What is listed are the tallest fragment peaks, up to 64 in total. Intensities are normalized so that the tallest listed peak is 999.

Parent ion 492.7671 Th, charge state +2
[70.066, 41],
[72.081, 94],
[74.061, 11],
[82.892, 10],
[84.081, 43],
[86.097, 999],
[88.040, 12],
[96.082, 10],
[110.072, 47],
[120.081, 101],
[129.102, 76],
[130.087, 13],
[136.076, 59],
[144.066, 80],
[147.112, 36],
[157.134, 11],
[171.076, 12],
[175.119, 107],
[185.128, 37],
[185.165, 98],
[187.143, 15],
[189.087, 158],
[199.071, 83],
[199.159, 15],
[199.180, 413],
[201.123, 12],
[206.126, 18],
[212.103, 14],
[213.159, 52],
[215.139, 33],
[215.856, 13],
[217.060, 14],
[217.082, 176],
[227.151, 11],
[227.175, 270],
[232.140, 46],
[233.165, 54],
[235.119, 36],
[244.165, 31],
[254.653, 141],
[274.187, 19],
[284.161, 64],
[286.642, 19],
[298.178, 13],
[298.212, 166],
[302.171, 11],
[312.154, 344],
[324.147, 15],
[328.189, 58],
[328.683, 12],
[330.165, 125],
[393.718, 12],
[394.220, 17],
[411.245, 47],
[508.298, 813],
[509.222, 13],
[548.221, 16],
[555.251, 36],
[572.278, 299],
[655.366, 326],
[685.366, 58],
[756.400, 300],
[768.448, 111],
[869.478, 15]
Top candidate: DTLFPHVR
Match confidence: 99%
Alternatives: -
Chemical formula: C45H69N13O12 | Monoisotopic mass: 983.5189 Da | Share of listed intensity explained: 61% | Bonds covered: 6 of 7 | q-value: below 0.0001 | Protein match: Enolase-phosphatase E1 (A0A7M7Q3N3) | Protein's organism: Nasonia vitripennis | Precursor neutral mass: 983.520 Da | Order not fixed by the main ion series: D1-T2
Fragment annotation: L/I immonium = 86.10, y4 = 508.30, b3-18 = 312.15, y5 = 655.37, b2 = 217.08, a2 = 189.09, y4^2 = 254.65, b3 = 330.17, y6 = 768.45, y1 = 175.12, F immonium = 120.08, V immonium = 72.08, b2-18 = 199.07, y5^2 = 328.19, y3 = 411.25, H immonium = 110.07, P immonium = 70.07, internal PH = 235.12, internal TL = 215.14, y2 = 274.19, y3-17 = 394.22, internal TL-28 = 187.14, a1 = 88.04, T immonium = 74.06, a3 = 302.17
Looks chimeric with: IIALPNEGR (2+), giving b2 = 227.18, y2 = 232.14, b3 = 298.21, y5 = 572.28, y6 = 685.37, y7 = 756.40, y8 = 869.48

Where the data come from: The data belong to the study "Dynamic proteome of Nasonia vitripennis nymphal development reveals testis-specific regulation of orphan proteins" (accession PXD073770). Sample species: Nasonia vitripennis. The peptides come from proteins digested with trypsin. Spectra were acquired on Q Exactive HF.